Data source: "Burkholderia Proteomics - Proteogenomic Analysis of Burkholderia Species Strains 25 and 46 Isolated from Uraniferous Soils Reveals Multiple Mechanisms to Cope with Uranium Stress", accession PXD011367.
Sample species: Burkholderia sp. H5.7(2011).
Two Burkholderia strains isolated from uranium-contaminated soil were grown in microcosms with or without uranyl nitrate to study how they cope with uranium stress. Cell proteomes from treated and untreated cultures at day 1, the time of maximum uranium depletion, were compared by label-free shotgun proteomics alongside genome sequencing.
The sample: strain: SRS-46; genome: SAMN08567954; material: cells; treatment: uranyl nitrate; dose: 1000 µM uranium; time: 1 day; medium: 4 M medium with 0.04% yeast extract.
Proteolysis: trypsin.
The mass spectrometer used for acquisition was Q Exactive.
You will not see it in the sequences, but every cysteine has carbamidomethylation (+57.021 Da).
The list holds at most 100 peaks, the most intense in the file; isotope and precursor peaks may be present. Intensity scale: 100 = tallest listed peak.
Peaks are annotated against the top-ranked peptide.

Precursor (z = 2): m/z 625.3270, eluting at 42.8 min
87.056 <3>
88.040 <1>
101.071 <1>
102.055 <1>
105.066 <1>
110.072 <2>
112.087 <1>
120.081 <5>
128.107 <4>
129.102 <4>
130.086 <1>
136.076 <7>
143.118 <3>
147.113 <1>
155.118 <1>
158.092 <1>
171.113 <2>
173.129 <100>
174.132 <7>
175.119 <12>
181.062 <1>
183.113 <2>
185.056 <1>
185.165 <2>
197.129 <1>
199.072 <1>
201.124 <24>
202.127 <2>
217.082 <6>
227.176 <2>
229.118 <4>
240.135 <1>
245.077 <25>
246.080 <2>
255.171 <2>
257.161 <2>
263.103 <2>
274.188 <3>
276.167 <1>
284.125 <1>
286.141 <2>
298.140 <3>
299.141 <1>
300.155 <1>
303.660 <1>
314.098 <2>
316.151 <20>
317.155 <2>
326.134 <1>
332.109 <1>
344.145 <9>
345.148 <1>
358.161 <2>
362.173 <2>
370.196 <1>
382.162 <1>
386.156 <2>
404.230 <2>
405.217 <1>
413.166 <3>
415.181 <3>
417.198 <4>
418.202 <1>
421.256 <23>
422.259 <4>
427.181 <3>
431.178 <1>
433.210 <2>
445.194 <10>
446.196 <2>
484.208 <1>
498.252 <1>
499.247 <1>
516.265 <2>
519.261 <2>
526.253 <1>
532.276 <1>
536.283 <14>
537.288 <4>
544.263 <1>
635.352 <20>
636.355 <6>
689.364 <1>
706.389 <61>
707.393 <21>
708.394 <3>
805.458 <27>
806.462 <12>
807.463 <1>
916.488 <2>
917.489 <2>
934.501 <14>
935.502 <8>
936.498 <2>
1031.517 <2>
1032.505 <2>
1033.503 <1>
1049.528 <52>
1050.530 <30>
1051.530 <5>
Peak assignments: 88.040 = imm D, 102.055 = imm E, 112.087 = imm R-NH3, 120.081 = imm F, 143.118 = internal-VA-CO, 158.092 = y1-NH3, 171.113 = internal-VA, 173.129 = a2, 174.132 = a2 13C, 175.119 = y1, 183.113 = b2-H2O, 201.124 = b2, 202.127 = b2 13C, 217.082 = internal-DE-CO, 229.118 = internal-ID, 245.077 = internal-DE, 246.080 = internal-DE 13C, 257.161 = y2-NH3, 263.103 = internal-DF, 274.188 = y2, 286.141 = internal-AVD, 298.140 = b3-H2O, 299.141 = b3-H2O 13C, 300.155 = internal-EVA, 316.151 = b3, 317.155 = b3 13C, 326.134 = internal-DEV-H2O, 344.145 = internal-DEV, 345.148 = internal-DEV 13C, 358.161 = internal-IDE, 362.173 = internal-VDF, 404.230 = y3-NH3, 415.181 = internal-DEVA, 417.198 = a4, 418.202 = a4 13C, 421.256 = y3, 422.259 = y3 13C, 427.181 = b4-H2O, 433.210 = internal-AVDF, 445.194 = b4, 446.196 = b4 13C, 516.265 = y9-H2O(2+), 519.261 = y4-NH3, 526.253 = b5-H2O, 536.283 = y4, 537.288 = y4 13C, 544.263 = b5, 635.352 = y5, 636.355 = y5 13C, 689.364 = y6-NH3, 706.389 = y6, 707.393 = y6 13C, 708.394 = y6 13C2, 805.458 = y7, 806.462 = y7 13C, 807.463 = y7 13C2, 916.488 = y8-H2O, 917.489 = y8-H2O 13C, 934.501 = y8, 935.502 = y8 13C, 936.498 = y8 13C2, 1031.517 = y9-H2O, 1032.505 = y9-NH3, 1033.503 = y9-NH3 13C, 1049.528 = y9, 1050.530 = y9 13C, 1051.530 = y9 13C2
Best candidate: SIDEVAVDFVR
Posterior probability: 75%
Neutral mass: 1248.639 Da